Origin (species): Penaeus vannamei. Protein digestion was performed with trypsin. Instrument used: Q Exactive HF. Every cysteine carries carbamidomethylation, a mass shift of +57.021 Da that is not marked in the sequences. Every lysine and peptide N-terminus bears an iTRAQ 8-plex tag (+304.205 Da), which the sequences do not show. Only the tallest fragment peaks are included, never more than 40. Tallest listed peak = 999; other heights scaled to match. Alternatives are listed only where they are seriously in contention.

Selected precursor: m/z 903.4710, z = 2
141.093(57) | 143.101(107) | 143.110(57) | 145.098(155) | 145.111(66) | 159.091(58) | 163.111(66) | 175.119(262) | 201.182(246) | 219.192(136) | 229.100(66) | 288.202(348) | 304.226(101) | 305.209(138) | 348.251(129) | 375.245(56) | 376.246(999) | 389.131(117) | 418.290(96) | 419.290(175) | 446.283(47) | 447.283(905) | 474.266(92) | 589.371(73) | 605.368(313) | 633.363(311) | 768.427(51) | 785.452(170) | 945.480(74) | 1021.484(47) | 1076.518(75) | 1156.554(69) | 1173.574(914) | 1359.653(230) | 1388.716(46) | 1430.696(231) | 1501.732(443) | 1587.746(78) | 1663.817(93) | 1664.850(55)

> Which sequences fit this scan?
AAWPMCPTIGEIR, 0.99

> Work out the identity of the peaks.
376.246 b1, 1173.574 y10, 447.283 b2, 288.202 y2, 605.368 a3, 633.363 b3, 175.119 y1, 1430.696 y12, 1359.653 y11, 419.290 a2, 785.452 y7, 305.209 tag ion, 348.251 a1, 389.131 internal-PMC, 474.266 y4, 1076.518 y9, 945.480 y8, 1156.554 y10-NH3, 229.100 internal-PM, 159.091 imm(W), 768.427 y7-NH3, 1021.484 b6

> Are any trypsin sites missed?
No missed cleavages.

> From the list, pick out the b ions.
b1, b2, b3 and b6.

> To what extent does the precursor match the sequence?
By calculation the m/z is 903.4708, which means an error of +0.2 ppm.

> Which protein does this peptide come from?
Cathepsin B (C7M84_006968, A0A3R7M6R4), residues 259 to 271; it is shared, with other genes numbering 1.